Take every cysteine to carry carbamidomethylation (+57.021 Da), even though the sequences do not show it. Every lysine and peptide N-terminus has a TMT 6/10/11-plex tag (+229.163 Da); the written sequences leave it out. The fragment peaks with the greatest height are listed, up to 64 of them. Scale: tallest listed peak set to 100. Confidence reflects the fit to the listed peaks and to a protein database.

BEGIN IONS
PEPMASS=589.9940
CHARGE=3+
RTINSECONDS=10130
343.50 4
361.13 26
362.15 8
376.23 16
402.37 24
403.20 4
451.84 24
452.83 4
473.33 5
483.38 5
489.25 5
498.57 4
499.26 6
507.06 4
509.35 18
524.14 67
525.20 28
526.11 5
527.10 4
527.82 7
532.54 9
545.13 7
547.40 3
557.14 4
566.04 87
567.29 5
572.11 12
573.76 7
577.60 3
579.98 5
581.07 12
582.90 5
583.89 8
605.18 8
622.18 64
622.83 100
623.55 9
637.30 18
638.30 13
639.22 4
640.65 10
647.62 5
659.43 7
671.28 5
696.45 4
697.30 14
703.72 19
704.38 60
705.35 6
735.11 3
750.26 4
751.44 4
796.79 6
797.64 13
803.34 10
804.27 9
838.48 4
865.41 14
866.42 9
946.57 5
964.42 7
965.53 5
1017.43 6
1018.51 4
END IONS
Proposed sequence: GSSGSVVVDLLYWR at M+1
Probability: 90%
Also possible: MVEDELALFDK (prob. 5%)
More than one sequence is compatible with the scan.
Mods: only the fixed ones; Molecular formula: C78[13C]4H128N19[15N]O23; Precursor neutral mass: 1766.960 Da (M+1 peak)
Fragment matches (first sequence): y2 361.13; y3 524.14; y4 637.30; y6 865.41; y7 964.42; y8(2+) 532.54; y12(2+) 697.30; b5 605.18; b6 704.38; b7 803.34; b7(2+) 402.37; b8(2+) 451.84; b9 1017.43; b9(2+) 509.35; b10(2+) 566.04; b11(2+) 622.83; b12(2+) 703.72; y2 M+1 362.15; y3 M+1 525.20; b6 M+1 705.35; y6 M+1 866.42; b9 M+1 1018.51

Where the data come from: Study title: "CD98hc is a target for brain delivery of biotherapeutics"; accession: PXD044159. Sample from Homo sapiens. The digestion used trypsin. Instrument: Orbitrap Fusion (fragmentation by CID). MS2 resolution: low (0.5 m/z tolerance).